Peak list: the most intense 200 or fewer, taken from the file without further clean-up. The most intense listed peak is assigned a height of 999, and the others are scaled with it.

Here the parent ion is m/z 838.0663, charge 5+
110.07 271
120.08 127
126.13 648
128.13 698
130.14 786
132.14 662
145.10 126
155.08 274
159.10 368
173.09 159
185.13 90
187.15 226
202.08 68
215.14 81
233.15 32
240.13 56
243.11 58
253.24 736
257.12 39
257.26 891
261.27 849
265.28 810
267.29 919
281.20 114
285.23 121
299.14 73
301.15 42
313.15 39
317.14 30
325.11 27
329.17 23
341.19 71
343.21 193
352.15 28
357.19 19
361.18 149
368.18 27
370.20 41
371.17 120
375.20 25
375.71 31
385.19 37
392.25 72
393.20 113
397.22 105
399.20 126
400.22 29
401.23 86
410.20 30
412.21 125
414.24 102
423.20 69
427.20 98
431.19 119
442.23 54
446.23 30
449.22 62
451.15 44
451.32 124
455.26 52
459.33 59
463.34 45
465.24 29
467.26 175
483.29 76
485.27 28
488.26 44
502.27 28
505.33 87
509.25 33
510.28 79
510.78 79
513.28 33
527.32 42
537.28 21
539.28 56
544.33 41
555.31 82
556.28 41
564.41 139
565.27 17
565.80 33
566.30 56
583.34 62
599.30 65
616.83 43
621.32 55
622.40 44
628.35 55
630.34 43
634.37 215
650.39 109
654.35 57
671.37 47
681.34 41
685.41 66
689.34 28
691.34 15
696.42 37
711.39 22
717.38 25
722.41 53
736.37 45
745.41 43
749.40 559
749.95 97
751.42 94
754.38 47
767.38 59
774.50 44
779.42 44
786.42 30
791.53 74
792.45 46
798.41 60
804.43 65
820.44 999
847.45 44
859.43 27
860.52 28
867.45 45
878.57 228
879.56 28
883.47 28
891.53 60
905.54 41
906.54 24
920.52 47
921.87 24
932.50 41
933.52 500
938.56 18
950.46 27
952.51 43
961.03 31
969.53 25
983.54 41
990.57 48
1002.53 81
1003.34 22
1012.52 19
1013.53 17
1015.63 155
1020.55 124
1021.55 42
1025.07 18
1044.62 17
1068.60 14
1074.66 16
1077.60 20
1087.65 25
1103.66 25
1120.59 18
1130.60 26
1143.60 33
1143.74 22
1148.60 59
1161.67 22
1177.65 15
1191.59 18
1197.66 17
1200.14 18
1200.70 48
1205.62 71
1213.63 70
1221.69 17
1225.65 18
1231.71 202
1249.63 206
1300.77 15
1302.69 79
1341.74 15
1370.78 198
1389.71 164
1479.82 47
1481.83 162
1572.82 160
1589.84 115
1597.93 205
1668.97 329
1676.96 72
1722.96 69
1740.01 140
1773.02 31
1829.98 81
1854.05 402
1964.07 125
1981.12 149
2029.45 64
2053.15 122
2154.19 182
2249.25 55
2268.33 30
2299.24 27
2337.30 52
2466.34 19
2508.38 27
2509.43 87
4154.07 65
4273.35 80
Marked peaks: 451.32 [y1] | 564.41 [y2] | 791.53 [y4] | 878.57 [y5] | 1015.63 [y6] | 1200.70 [y8] | 650.39 [y9 2+] | 1370.78 [y10] | 749.95 [y11 2+] | 1597.93 [y12] | 1668.97 [y13] | 1740.01 [y14] | 1854.05 [y15] | 2053.15 [y17] | 2154.19 [y18] | 1077.60 [y18 2+] | 2466.34 [y21] | 711.39 [y32 5+] | 392.25 [b1] | 505.33 [b2] | 634.37 [b3] | 749.40 [b4] | 820.44 [b5] | 933.52 [b6] | 1020.55 [b7] | 1148.60 [b8] | 774.50 [y4-NH3] | 1481.83 [y11-NH3] | 1722.96 [y14-NH3] | 1964.07 [y16-H2O] | 1068.60 [y18-H2O 2+] | 2249.25 [y19-H2O] | 1002.53 [b7-H2O] | 1130.60 [b8-H2O] | 1302.69 [b10-H2O] | 1389.71 [b11-H2O] | 1589.84 [b13-H2O] | 792.45 [a5] | 257.12 [int NAA] | 317.14 [int SQT] | 370.20 [int AAVQ] | 110.07 [imm H] | 126.13 [reporter] | 128.13 [reporter] | 130.14 [reporter] | 132.14 [reporter] | 879.56 [y5 iso1] | 1021.55 [b7 iso1]
First choice: [+304.2071]-SLEDALSQTASVTLQAITAQNAAVQAVNAHSNILK[+304.2071] [near certain, 99%]
PTMs: a TMTpro tag on the N-terminus and a TMTpro tag on K35; Explained intensity: 42%; Cleavages seen: 24 of 34; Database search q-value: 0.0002; Measured neutral mass: 4185.295 Da; Order taken from the database: T9-L14, Q15-I17, A19-Q20, N28-A29, N32-I33

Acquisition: Organism: Cricetulus griseus. Conditions of this sample: run type: fraction series; strain: CHO-K1 GS; material: cells; extract: tryptic peptides, high pH reversed-phase fraction; fraction: fraction 4. The enzyme used for digestion was trypsin. For these measurements the instrument was timsTOF Pro.